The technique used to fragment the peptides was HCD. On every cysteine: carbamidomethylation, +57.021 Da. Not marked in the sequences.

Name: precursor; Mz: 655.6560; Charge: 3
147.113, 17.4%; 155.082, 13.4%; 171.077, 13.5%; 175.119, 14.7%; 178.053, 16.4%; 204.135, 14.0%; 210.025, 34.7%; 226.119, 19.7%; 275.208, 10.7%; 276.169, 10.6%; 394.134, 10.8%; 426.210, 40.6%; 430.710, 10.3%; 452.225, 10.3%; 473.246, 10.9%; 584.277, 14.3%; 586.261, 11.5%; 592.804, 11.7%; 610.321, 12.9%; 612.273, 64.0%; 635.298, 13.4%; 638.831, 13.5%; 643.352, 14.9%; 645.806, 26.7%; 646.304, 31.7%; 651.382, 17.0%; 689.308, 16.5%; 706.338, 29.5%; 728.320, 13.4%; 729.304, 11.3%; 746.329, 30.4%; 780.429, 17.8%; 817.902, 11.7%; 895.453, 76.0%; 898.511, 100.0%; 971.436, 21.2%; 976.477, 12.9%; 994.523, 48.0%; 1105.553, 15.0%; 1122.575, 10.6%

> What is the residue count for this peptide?
A total of 17 residues.

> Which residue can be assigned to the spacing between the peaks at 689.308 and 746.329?
Peak-to-peak difference 57.021; matches glycine (G), residue mass 57.021.

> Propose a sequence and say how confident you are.
DSKTEQGPQVDETQFKK, 99%

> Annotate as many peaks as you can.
{"147.113": "y1", "155.082": "int. GP", "226.119": "int. PQ", "275.208": "y2", "276.169": "int. FK", "610.321": "y10^2+", "638.831": "y11^2+", "651.382": "y5", "689.308": "b6", "728.320": "b7-18", "729.304": "b7-17", "746.329": "b7", "780.429": "y6", "817.902": "y14^2+", "895.453": "y7", "971.436": "b9", "994.523": "y8", "1105.553": "y9-17", "1122.575": "y9"}

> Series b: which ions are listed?
b6, b7 and b9.